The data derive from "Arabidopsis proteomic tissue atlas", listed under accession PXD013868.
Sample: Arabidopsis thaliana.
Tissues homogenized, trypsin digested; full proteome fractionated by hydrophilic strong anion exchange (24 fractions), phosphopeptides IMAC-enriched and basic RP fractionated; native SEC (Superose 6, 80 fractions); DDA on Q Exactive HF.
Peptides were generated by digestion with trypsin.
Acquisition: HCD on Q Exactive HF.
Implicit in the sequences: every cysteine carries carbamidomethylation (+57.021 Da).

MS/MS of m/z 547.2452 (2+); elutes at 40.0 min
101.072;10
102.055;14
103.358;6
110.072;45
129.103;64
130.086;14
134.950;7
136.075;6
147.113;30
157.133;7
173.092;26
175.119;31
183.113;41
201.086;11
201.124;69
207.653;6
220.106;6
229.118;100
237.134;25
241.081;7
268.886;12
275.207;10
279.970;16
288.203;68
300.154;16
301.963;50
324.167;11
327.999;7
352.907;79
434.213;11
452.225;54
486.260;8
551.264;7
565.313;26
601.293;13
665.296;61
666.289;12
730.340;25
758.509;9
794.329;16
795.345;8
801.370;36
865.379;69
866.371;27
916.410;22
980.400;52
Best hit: LDAEDM(ox)DLR - secure, 99%
Modified residues: oxidation on M6
Formula: C43H72N12O19S
Theoretical neutral mass: 1092.4757 Da
Measured neutral mass: 1092.476 Da
Labelled peaks: 102.055 -> immonium E, 175.119 -> y(1), 201.124 -> a(2), 229.118 -> b(2), 288.203 -> y(2), 300.154 -> b(3), 601.293 -> y(5)-CH4SO, 665.296 -> y(5), 730.340 -> y(6)-CH4SO, 794.329 -> y(6), 801.370 -> y(7)-CH4SO, 865.379 -> y(7), 980.400 -> y(8)